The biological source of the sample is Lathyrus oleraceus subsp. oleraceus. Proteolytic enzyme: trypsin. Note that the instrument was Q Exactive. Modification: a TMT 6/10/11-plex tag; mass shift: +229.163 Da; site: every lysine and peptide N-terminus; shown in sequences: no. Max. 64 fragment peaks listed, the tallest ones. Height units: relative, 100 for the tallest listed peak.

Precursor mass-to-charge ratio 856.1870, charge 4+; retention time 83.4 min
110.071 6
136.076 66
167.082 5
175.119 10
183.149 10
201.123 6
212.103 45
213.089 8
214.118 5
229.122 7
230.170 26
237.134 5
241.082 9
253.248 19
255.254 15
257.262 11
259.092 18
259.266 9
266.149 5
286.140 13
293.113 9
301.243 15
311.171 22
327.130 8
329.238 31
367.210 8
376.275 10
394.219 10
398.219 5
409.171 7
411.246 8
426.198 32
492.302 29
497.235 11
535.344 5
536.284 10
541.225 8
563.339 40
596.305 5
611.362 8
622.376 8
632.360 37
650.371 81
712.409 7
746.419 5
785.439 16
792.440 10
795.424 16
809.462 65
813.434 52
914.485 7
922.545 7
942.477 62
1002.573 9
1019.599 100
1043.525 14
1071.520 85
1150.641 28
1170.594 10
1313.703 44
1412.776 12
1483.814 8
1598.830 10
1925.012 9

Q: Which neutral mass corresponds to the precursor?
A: The calculation (m/z − 1.00728) × 4 returns 3420.719 Da.

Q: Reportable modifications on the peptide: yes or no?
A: No.

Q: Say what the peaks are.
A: 110.071 -> immonium H | 136.076 -> immonium Y | 175.119 -> y1 | 201.123 -> int SL | 212.103 -> int PN | 213.089 -> int DP | 214.118 -> int NV | 230.170 -> whole tag | 237.134 -> int HV | 241.082 -> int EE-H2O | 259.092 -> int EE | 286.140 -> int VDA | 293.113 -> int YE | 301.243 -> a1 | 311.171 -> int PNV | 327.130 -> int DPN | 329.238 -> b1 | 394.219 -> y3-NH3 | 411.246 -> y3 | 426.198 -> int DPNV | 492.302 -> b2 | 497.235 -> int PNVDA | 535.344 -> a3 | 536.284 -> int PTSLH | 563.339 -> b3 | 596.305 -> int PNVDAV | 611.362 -> y5 | 622.376 -> a4 | 632.360 -> b4-H2O | 650.371 -> b4 | 712.409 -> y6 | 785.439 -> a5 | 792.440 -> y7-NH3 | 795.424 -> b5-H2O | 809.462 -> y7 | 813.434 -> b5 | 914.485 -> a6 | 922.545 -> y8 | 942.477 -> b6 | 1002.573 -> y9-NH3 | 1019.599 -> y9 | 1043.525 -> a7 | 1071.520 -> b7 | 1150.641 -> y10 | 1170.594 -> b8 | 1313.703 -> y11 | 1412.776 -> y12 | 1483.814 -> y13 | 1598.830 -> y14

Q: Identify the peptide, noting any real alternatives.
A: VYASYEEVLDDPNVDAVYMPLPTSLHVR - 0.99

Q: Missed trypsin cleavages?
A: It has none.